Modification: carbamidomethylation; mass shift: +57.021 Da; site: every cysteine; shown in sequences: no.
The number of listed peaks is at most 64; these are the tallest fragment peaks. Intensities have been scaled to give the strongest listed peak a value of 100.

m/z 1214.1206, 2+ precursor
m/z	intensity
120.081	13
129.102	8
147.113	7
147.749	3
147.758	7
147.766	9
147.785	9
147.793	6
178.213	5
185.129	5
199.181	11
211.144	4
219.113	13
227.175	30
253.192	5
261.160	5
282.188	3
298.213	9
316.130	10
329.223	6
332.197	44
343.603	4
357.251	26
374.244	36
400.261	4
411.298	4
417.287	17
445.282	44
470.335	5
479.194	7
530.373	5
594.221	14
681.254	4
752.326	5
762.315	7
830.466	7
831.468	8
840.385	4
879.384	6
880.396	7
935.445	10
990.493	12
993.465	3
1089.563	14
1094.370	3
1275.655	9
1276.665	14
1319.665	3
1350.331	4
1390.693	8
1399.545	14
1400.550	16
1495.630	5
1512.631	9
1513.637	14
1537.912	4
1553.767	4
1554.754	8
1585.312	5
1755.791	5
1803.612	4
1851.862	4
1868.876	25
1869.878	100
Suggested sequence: no reliable match
Precursor neutral mass: 2426.227 Da

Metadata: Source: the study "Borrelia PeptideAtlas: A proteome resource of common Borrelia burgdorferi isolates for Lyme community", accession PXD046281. The analysed material came from Borreliella burgdorferi. Experimental condition: run type: fraction series; strain: B31-5A4; extract: total proteome, high pH reversed-phase fractionation; fraction: fraction 12.